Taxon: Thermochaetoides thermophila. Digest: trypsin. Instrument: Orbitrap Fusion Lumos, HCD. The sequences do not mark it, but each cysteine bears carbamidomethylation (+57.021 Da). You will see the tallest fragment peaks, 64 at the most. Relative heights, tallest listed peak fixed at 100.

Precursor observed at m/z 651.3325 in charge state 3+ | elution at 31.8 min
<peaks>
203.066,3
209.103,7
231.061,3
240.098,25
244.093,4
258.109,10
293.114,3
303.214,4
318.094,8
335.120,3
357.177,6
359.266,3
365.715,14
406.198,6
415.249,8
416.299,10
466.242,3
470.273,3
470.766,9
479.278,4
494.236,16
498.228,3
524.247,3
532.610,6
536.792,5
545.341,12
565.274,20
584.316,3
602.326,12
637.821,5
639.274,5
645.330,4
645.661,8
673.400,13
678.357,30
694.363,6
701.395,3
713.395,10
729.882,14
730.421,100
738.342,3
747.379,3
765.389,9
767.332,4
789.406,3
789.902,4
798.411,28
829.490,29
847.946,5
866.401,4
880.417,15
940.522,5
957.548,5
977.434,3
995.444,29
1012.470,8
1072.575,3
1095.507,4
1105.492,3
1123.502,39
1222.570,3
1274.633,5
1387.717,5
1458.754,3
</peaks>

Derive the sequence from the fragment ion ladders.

A precursor at m/z 651.3325 with charge 3+ means a neutral mass of 1950.976 Da.

y series read C-terminus first; origin at water plus a proton (19.018):
y2 303.214: +284.196 = perhaps K + R (order unknown)
y3 416.299: +113.085 = L/I
y4 545.341: +129.042 = E
y5 673.400: +128.059 = Q
y6 730.421: +57.021 = G
y7 829.490: +99.069 = V
y8 957.548: +128.058 = Q
y9 1072.575: +115.027 = D
y11 1274.633: +202.058 = perhaps A + M, or D + S (order unknown)
y12 1387.717: +113.084 = L/I
y13 1458.754: +71.037 = A
Gap between the last y ion and the whole peptide (MH+): 493.23 = unidentified residues

b-ion ladder, read starting at the N-terminus, from a single proton (1.007):
b2 258.109: +257.102 = perhaps A + W, or C(+57.02) + P, or E + Q (order unknown)
b3 357.177: +99.068 = V
b4 494.236: +137.059 = H
b5 565.274: +71.038 = A
b6 678.357: +113.083 = L/I
b7 765.389: +87.032 = S
b8 880.417: +115.028 = D
b9 995.444: +115.027 = D
b10 1123.502: +128.058 = Q
b11 1222.570: +99.068 = V

The steps fix <gap 257.102>VHALSDDQVGQEL<gap 284.196>, where a mass stands for residues that they leave open. Any L could be I.

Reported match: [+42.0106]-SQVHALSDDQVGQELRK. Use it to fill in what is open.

The gap of 257.102 is [+42.0106]-SQ, calculated 257.101.
The gap of 284.196 is RK, calculated 284.196.
The whole peptide comes to 1950.976 Da, against 1950.976 measured.

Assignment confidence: firm, 99%
Matched peaks:
203.07  int(SD)
209.10  int(HA)
231.06  int(DD)
240.10  b2-H2O+
244.09  int(DQ)
258.11  b2+
303.21  y2+
318.09  int(SDD)
357.18  b3+
365.72  y6++
415.25  y7++
416.30  y3+
466.24  a4+
470.27  y8-H2O++
470.77  y8-NH3++
479.28  y8++
494.24  b4+
498.23  b9++
532.61  y14+++
536.79  y9++
545.34  y4+
565.27  b5+
637.82  y11++
645.33  precursor-H2O+++
645.66  precursor-NH3+++
673.40  y5+
678.36  b6+
694.36  y12++
713.40  y6-NH3+
729.88  y13++
730.42  y6+
747.38  b7-H2O+
765.39  b7+
789.41  y14-H2O++
789.90  y14-NH3++
798.41  y14++
829.49  y7+
847.95  y15++
880.42  b8+
940.52  y8-NH3+
957.55  y8+
977.43  b9-H2O+
995.44  b9+
1072.58  y9+
1095.51  a10+
1105.49  b10-H2O+
1123.50  b10+
1222.57  b11+
1274.63  y11+
1387.72  y12+
1458.75  y13+